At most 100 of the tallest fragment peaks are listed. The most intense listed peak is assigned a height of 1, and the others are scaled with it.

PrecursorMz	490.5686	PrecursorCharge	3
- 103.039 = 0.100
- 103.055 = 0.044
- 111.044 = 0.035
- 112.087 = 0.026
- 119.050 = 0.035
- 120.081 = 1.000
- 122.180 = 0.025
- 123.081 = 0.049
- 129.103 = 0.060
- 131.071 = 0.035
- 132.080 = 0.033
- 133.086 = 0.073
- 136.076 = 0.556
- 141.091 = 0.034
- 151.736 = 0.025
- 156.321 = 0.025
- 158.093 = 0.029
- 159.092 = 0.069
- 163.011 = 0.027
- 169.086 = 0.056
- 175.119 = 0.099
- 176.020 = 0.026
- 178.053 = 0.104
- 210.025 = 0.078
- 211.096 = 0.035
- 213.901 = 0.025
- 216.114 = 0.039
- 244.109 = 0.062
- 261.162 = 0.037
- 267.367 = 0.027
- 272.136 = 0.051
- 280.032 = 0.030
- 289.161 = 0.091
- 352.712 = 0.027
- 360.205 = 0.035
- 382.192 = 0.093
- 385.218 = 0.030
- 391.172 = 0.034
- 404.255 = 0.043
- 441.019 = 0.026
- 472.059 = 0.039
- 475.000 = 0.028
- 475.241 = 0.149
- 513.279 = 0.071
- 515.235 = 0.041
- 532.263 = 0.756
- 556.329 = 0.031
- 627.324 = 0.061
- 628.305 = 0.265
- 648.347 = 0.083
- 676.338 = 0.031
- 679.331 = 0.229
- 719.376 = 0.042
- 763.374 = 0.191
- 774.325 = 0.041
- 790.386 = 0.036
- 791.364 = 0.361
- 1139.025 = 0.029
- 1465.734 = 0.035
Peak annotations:
175.119	y1 +R
289.161	y2 +N
475.241	y3 +W
532.263	y4 +G
679.331	y5 +F
385.218	b3 +N[Deamidated]LR
628.305	b6 +DAG
791.364	b7 +Y
158.093	y1-17
272.136	y2-17
515.235	y4-17
763.374	a7
216.114	internal GW-28
244.109	internal GW
112.087	imm. R-17
120.081	imm. F
136.076	imm. Y
159.092	imm. W
Match: N[Deamidated]LRDAGYFGWNR, probability 98%
Modifications: deamidation on N1
Theoretical neutral mass: 1468.6848 Da
Precursor mass error: -0.5 ppm
Share of listed intensity explained: 69%
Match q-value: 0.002
Order not shown by the fragments: N1-R3, D4-G6

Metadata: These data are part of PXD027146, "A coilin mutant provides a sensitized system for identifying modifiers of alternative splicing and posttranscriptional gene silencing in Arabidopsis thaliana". Source species: Arabidopsis thaliana. Sample details: strain: Col-0; material: seedlings; time: 2 weeks old. Digestion was done with trypsin. The spectra come from Q Exactive, and fragmentation was by HCD.